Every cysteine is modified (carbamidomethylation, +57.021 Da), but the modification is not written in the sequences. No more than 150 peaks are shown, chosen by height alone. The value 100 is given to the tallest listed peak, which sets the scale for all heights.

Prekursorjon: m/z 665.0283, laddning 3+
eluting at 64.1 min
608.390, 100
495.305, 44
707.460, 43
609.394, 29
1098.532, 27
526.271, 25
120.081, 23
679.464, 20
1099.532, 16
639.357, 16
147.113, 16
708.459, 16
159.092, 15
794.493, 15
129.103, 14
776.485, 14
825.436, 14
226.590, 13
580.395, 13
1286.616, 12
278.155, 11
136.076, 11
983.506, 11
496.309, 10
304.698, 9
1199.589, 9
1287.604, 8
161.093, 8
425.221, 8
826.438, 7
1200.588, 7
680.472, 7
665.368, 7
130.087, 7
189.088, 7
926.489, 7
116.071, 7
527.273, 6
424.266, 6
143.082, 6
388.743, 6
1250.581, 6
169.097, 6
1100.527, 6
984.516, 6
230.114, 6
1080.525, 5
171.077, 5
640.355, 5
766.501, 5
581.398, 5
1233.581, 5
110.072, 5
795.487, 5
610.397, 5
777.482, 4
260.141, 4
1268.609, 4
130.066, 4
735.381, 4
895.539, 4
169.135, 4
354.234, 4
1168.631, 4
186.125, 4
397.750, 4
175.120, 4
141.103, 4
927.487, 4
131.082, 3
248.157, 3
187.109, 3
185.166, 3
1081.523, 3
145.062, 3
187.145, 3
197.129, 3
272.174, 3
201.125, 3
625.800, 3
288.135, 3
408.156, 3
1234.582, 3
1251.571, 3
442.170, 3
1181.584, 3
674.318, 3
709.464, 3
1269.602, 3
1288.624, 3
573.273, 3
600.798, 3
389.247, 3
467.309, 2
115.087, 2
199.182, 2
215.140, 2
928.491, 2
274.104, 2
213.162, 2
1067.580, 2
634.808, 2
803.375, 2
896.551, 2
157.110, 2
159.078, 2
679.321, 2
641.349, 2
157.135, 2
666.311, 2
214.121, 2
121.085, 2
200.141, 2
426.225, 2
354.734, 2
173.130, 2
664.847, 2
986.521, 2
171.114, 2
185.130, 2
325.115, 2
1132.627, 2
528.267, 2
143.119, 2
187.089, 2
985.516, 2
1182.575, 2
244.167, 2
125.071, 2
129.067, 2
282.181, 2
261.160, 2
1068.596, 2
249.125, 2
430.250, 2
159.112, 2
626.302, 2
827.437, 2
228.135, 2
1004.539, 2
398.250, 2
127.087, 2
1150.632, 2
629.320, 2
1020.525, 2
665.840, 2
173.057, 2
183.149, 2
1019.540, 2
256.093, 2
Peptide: RPAVALVSTN[Deamidated]GTWITFMK - 99%
Elemental formula: C91H145N23O25S
Theoretical neutral mass: 1992.0503 Da
Bonds covered: 14 of 17
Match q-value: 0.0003
Measured neutral mass: 1992.063 Da
Residues whose order the peaks leave open: R1-V4
Identified fragments:
m/z 608.390: b6
m/z 495.305: b5
m/z 707.460: b7
m/z 609.394: b6 isotope
m/z 1098.532: y9
m/z 526.271: y4
m/z 120.081: immonium F
m/z 679.464: a7
m/z 1099.532: y9 isotope
m/z 639.357: y5
m/z 147.113: y1
m/z 708.459: b7 isotope
m/z 159.092: immonium W
m/z 794.493: b8
m/z 129.103: y1-H2O
m/z 776.485: b8-H2O
m/z 825.436: y6
m/z 580.395: a6
m/z 1286.616: y11
m/z 278.155: y2
m/z 983.506: y8
m/z 496.309: b5 isotope
m/z 304.698: b6^2
m/z 1199.589: y10
m/z 161.093: internal ST-CO
m/z 425.221: y3
m/z 826.438: y6 isotope
m/z 1200.588: y10 isotope
m/z 680.472: a7 isotope
m/z 130.087: y1-NH3
m/z 189.088: internal ST
m/z 926.489: y7
m/z 527.273: y4 isotope
m/z 424.266: b4
m/z 388.743: b8-H2O^2
m/z 169.097: internal PA
m/z 1100.527: y9 2nd isotope
m/z 984.516: y8 isotope
m/z 1080.525: y9-H2O
m/z 171.077: internal ST-H2O
m/z 640.355: y5 isotope
m/z 766.501: a8
m/z 581.398: a6 isotope
m/z 610.397: b6 2nd isotope
m/z 777.482: b8-H2O isotope
m/z 260.141: internal TW-CO
m/z 1268.609: y11-H2O
m/z 895.539: b9
m/z 354.234: b7^2
m/z 1168.631: b12
m/z 397.750: b8^2
m/z 141.103: internal PA-CO
m/z 927.487: y7 isotope
m/z 131.082: internal GT-CO
m/z 248.157: b5^2
m/z 187.109: internal VS
m/z 185.166: internal LV-CO
m/z 1081.523: y9-H2O isotope
m/z 145.062: internal N[Deamidated]G-CO
m/z 187.145: internal IT-CO
m/z 197.129: internal IT-H2O
m/z 288.135: internal TW
m/z 709.464: b7 2nd isotope
m/z 1269.602: y11-H2O isotope
m/z 389.247: b8-H2O^2 isotope
m/z 467.309: a5
m/z 215.140: internal IT
m/z 928.491: y7 2nd isotope
m/z 274.104: internal TN[Deamidated]G
m/z 213.162: internal LV
m/z 1067.580: b11
m/z 634.808: y11-H2O^2
m/z 159.078: internal GT
m/z 157.135: internal AL-CO
m/z 121.085: immonium F isotope
m/z 426.225: y3 isotope
m/z 354.734: b7^2 isotope
m/z 986.521: y8 3rd isotope
m/z 171.114: internal AV
m/z 185.130: internal AL
m/z 143.119: internal AV-CO
m/z 985.516: y8 2nd isotope
m/z 249.125: internal TF
m/z 159.112: internal VS-CO
m/z 827.437: y6 2nd isotope
m/z 398.250: b8^2 isotope
m/z 1150.632: b12-H2O
m/z 173.057: internal N[Deamidated]G
m/z 256.093: internal TN[Deamidated]G-H2O

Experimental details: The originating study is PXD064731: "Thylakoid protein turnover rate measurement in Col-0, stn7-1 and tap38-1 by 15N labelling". Species sampled: Arabidopsis thaliana. Sample conditions: strain: Col-0; genotype: wild type; treatment: 15N metabolic labelling. The digestion used trypsin. MS/MS on Orbitrap Exploris 240, fragmentation by HCD.